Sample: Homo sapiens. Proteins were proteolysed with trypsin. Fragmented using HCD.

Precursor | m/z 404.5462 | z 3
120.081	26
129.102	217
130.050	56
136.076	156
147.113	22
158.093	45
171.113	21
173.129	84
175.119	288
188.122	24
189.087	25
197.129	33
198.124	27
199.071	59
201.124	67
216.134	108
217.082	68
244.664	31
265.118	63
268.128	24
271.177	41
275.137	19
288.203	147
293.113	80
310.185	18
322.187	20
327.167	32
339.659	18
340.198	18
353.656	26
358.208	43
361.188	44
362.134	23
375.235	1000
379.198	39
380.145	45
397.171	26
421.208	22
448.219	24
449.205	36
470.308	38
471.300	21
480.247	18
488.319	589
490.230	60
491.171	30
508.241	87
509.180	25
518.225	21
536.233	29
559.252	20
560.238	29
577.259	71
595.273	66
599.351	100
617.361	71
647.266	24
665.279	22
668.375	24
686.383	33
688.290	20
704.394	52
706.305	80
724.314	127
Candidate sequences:
- SKYESELSLR: almost certain, 98%
Chemical formula: C52H86N14O19
Monoisotopic mass: 1210.6194 Da
Share of listed intensity explained: 82%
Cleavages seen: 8 of 9
Protein match: Keratin, type I cytoskeletal 40 (KRT40, Q6A162)
Organism: Homo sapiens
Explained peaks: {"imm. Y": 136.076, "y(1)-NH3": 158.093, "internal-LS-CO": 173.129, "y(1)": 175.119, "y(3)++": 188.122, "internal-ES-CO": 189.087, "b(2)-H2O": 198.124, "internal-ES-H2O": 199.071, "internal-LS": 201.124, "b(2)": 216.134, "internal-ES": 217.082, "y(4)++": 244.664, "internal-YE-CO": 265.118, "y(2)-NH3": 271.177, "y(2)": 288.203, "internal-YE": 293.113, "b(6)-H2O++": 353.656, "y(3)-NH3": 358.208, "b(3)-H2O": 361.188, "internal-YES-H2O": 362.134, "y(3)": 375.235, "b(3)": 379.198, "internal-YES": 380.145, "internal-KYE": 421.208, "y(4)-H2O": 470.308, "a(4)": 480.247, "y(4)": 488.319, "b(4)-H2O": 490.230, "b(4)": 508.241, "b(5)-H2O": 577.259, "b(5)": 595.273, "y(5)-H2O": 599.351, "y(5)": 617.361, "y(6)-H2O": 686.383, "y(6)": 704.394, "b(6)-H2O": 706.305, "b(6)": 724.314}